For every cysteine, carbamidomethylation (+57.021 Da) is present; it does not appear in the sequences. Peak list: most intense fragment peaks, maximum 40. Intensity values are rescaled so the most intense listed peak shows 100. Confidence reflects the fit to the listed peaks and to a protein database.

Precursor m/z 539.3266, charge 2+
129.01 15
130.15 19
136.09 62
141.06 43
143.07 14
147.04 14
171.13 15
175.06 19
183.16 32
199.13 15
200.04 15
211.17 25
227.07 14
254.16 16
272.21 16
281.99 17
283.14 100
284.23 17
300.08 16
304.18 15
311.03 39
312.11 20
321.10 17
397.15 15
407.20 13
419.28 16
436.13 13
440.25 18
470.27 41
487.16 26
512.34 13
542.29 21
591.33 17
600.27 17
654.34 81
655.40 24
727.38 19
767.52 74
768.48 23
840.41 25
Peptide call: FYILAPVVR, 99%
Molecular formula: C54H84N12O11 | Monoisotopic mass: 1076.6383 Da | Matched intensity: 45% | Bond coverage: 4 of 8 | Species: Trichodesmium erythraeum | Observed mass: 1076.639 Da
Fragment ions: 136.09: imm(Y), 175.06: y1+, 283.14: a2+, 311.03: b2+, 470.27: y4+, 654.34: y6+, 655.40: y6+ isotope, 767.52: y7+, 768.48: y7+ isotope

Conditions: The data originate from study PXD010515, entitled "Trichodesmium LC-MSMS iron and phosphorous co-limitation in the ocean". The sample was obtained from Trichodesmium erythraeum IMS101. The digest was prepared with trypsin. Measured on Orbitrap Fusion. The fragment scans are low resolution (about ±0.5 m/z).